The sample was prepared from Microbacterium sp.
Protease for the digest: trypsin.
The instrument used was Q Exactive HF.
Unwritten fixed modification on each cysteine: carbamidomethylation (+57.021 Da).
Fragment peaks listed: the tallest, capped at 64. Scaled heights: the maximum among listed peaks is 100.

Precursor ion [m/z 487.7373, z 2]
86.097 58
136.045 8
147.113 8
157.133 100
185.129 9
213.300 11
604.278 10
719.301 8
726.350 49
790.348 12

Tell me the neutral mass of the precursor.
Subtract 1.00728 from the m/z and multiply the result by 2: 973.460 Da.

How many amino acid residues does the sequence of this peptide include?
Residue count: 8.

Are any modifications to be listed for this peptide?
Yes. Modification(s): oxidation on M6.

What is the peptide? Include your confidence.
- AIADYM(ox)FK | secure

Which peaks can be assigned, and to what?
mz,ion
86.097,imm(L/I)
147.113,y1
157.133,a2
185.129,b2
604.278,y4
719.301,y5
726.350,y6-CH4SO
790.348,y6

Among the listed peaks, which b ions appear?
b2.

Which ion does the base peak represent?
The identity of the m/z 157.133 peak is a2: the first 2 residues (AI), charge 1+, minus CO.

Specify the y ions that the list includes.
y1, y4, y5 and y6.

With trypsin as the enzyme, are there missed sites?
No missed sites.